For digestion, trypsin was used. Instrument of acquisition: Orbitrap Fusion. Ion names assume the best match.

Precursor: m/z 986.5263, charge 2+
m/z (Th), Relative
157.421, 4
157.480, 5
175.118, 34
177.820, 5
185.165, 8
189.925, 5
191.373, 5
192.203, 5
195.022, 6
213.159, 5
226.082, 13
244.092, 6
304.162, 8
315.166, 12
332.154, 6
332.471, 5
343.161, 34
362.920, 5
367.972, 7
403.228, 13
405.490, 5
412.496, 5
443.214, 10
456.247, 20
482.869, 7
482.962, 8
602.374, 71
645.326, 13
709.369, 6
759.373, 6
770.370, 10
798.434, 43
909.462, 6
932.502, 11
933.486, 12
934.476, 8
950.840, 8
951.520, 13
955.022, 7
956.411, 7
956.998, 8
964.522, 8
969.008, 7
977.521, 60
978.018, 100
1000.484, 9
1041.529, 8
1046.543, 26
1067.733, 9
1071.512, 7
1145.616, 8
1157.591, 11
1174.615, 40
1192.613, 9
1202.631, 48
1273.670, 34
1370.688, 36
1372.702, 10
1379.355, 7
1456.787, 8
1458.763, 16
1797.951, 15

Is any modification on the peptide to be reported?
Yes, namely acetylation on the N-terminus.

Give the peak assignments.
175.118 -> y1 +R; 602.374 -> y5; 1174.615 -> y10; 645.326 -> y11^2 +D; 709.369 -> y12^2 +K; 244.092 -> b2 +(+42.01)-SN; 343.161 -> b3 +V; 456.247 -> b4 +I; 798.434 -> b7 +VKD; 1041.529 -> b9 +NE; 1370.688 -> b12 +TLD; 1797.951 -> b16; 1157.591 -> y10-NH3; 226.082 -> b2-H2O; 315.166 -> a3; 977.521 -> precursor-H2O^2; 978.018 -> precursor-NH3^2; 185.165 -> internal VI-CO; 213.159 -> internal VI

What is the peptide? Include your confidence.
{"(+42.01)-SNVIVKDNETLDSALRR": "very strong"}

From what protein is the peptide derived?
Small ribosomal subunit protein bS21 (rpsU, A0ABV1DB93, Enterocloster hominis), residues 2 to 18.

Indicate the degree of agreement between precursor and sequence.
The calculated m/z is 986.5265, so the error is -0.2 ppm.

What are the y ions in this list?
y1, y5, y10, y11 and y12.